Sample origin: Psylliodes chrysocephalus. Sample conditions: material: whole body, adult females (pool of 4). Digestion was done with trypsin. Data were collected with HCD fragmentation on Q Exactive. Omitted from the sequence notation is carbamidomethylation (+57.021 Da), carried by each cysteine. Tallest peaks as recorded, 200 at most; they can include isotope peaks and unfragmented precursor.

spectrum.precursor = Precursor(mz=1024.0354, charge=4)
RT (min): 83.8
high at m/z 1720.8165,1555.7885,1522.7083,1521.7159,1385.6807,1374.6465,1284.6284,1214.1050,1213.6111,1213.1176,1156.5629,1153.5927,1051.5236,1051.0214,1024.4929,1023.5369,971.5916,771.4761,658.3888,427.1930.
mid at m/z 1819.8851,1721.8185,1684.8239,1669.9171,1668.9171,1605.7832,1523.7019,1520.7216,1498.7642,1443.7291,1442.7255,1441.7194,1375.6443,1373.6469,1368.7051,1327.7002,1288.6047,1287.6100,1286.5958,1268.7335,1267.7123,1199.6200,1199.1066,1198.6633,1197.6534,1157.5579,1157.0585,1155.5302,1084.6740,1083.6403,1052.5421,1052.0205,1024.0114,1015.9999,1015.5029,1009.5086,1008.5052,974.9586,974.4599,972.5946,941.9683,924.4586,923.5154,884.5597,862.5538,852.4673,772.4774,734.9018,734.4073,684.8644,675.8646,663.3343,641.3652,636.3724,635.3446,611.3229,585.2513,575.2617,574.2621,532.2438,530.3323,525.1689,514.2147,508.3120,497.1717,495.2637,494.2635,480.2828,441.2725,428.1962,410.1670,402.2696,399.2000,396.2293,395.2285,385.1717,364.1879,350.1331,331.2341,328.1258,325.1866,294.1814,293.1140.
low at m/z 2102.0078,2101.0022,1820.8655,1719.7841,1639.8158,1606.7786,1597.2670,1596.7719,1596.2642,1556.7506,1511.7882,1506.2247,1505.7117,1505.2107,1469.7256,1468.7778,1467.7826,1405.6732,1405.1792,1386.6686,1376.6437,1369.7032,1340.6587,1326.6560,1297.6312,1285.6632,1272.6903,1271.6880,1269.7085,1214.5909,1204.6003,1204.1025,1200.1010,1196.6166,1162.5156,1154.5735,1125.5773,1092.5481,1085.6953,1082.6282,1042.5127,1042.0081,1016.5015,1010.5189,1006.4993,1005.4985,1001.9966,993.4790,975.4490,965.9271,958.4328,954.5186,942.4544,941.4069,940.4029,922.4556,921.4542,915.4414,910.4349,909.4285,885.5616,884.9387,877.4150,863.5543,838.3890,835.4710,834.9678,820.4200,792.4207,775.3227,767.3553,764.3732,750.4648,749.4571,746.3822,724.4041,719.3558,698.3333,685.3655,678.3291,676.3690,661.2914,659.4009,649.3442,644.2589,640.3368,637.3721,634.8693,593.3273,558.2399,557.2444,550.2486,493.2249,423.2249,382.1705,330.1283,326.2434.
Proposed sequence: KVIHTNFGLDATAVGDEGGFAPNIPSAEEALSLIQQAIAK
Conf.: 0.90
Modified residues: none | Calculated mass: 4092.1168 Da | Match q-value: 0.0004 | From protein: Enolase (PSYICH_LOCUS1962, A0A9P0CL10) | Protein positions: 205-244 | Species: Psylliodes chrysocephalus | Precursor neutral mass: 4092.112 Da | Order taken from the database: K1-T12, G15-D16, P22-N23, P25-A27, I38-K40
Assigned peaks:
m/z 331.2341: y3
m/z 402.2696: y4
m/z 530.3323: y5
m/z 658.3888: y6
m/z 771.4761: y7
m/z 884.5597: y8
m/z 971.5916: y9
m/z 1084.6740: y10
m/z 1668.9171: y16
m/z 834.9678: y16 2+
m/z 649.3442: b12 2+
m/z 1368.7051: b13
m/z 684.8644: b13 2+
m/z 1467.7826: b14
m/z 734.4073: b14 2+
m/z 1639.8158: b16
m/z 820.4200: b16 2+
m/z 884.9387: b17 2+
m/z 941.9683: b19 2+
m/z 1015.5029: b20 2+
m/z 2101.0022: b21
m/z 1051.0214: b21 2+
m/z 1156.5629: b23 2+
m/z 1213.1176: b24 2+
m/z 1340.6587: b27 2+
m/z 1405.1792: b28 2+
m/z 1469.7256: b29 2+
m/z 1505.2107: b30 2+
m/z 641.3652: y6-NH3
m/z 1267.7123: y12-NH3
m/z 640.3368: b12-H2O 2+
m/z 675.8646: b13-H2O 2+
m/z 1006.4993: b20-H2O 2+
m/z 1042.0081: b21-H2O 2+
m/z 1204.1025: b24-H2O 2+
m/z 1596.2642: b32-H2O 2+
m/z 325.1866: PNI internal
m/z 330.1283: AEE internal
m/z 385.1717: PSAE internal
m/z 514.2147: PSAEE internal
m/z 585.2513: PSAEEA internal
m/z 676.3690: b13-H2O 2+ 13C
m/z 685.3655: b13 2+ 13C
m/z 772.4774: y7 13C
m/z 835.4710: y16 2+ 13C
m/z 885.5616: y8 13C
m/z 972.5946: y9 13C
m/z 1015.9999: b20 2+ 13C
m/z 1016.5015: b20 2+ 13C2
m/z 1042.5127: b21-H2O 2+ 13C
m/z 1051.5236: b21 2+ 13C
m/z 1052.0205: b21 2+ 13C2
m/z 1157.0585: b23 2+ 13C
m/z 1157.5579: b23 2+ 13C2
m/z 1204.6003: b24-H2O 2+ 13C
m/z 1213.6111: b24 2+ 13C
m/z 1214.1050: b24 2+ 13C2
m/z 1369.7032: b13 13C
m/z 1405.6732: b28 2+ 13C
m/z 1468.7778: b14 13C
m/z 1505.7117: b30 2+ 13C
m/z 1506.2247: b30 2+ 13C2
m/z 1596.7719: b32-H2O 2+ 13C
m/z 1597.2670: b32-H2O 2+ 13C2
m/z 1669.9171: y16 13C
m/z 2102.0078: b21 13C
Further peaks fit a co-eluting peptide: SLYEGLTMTEAQLMSVFK (2+), giving y2 294.1814, b3 364.1879, y4 480.2828, b5 550.2486, y5 611.3229, b6 663.3343, y6 724.4041, y7 852.4673, y9 1052.5421, y10 1153.5927, y11 1284.6284, y12 1385.6807, y13 1498.7642, y14 1555.7885, y15 1684.8239